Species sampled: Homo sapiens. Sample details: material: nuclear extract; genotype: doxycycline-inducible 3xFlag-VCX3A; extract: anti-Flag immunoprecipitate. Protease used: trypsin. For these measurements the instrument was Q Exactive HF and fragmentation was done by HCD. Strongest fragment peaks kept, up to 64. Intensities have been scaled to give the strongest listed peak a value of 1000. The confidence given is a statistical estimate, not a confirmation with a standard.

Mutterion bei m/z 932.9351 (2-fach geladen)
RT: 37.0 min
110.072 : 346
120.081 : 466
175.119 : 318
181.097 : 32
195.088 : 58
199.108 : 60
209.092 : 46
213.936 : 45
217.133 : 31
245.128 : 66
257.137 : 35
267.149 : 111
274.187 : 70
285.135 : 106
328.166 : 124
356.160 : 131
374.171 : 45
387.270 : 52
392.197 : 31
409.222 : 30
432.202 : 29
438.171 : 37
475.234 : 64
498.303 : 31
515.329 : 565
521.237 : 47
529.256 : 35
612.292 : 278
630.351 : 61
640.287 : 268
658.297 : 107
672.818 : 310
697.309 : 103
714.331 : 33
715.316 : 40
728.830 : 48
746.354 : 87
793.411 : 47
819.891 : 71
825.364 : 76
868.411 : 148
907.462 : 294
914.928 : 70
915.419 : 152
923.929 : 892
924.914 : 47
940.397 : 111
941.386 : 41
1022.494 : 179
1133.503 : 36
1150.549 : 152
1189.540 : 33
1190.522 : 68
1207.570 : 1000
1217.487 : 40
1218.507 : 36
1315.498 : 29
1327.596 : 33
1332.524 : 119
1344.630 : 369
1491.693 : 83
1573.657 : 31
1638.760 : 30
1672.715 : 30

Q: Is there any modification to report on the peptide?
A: None to report.

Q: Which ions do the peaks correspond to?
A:
175.12 y1
274.19 y2
387.27 y3
515.33 y4
630.35 y5
793.41 y6
907.46 y7
1022.49 y8
1150.55 y9
1207.57 y10
1344.63 y11
672.82 y11^2+
1491.69 y12
746.35 y12^2+
1638.76 y13
819.89 y13^2+
868.41 y14^2+
374.17 b3
521.24 b4
658.30 b5
715.32 b6
498.30 y4-NH3
1327.60 y11-NH3
209.09 b2-H2O
356.16 b3-H2O
640.29 b5-H2O
697.31 b6-H2O
825.36 b7-H2O
940.40 b8-H2O
941.39 b8-NH3
1217.49 b10-H2O
1332.52 b11-H2O
1573.66 b13-H2O
199.11 a2
923.93 precursor-H2O^2+
195.09 int. HG
217.13 int. PF-CO
245.13 int. PF
285.14 int. FH
392.20 int. PFF
432.20 int. FFH
438.17 int. HGQD
529.26 int. PFFH
714.33 int. PFFHGQ
110.07 H immonium
120.08 F immonium

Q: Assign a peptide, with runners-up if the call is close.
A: EPFFHGQDNYDQLVR
How sure: 99%

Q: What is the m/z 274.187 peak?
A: The peak at m/z 274.187 is the ion y2, which here means the last 2 residues (VR), charge 1+.

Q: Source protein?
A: Casein kinase II subunit alpha' (CSNK2A2, P19784), residues 231 to 245.

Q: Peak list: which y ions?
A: y1, y2, y3, y4, y5, y6, y7, y8, y9, y10, y11, y12, y13 and y14.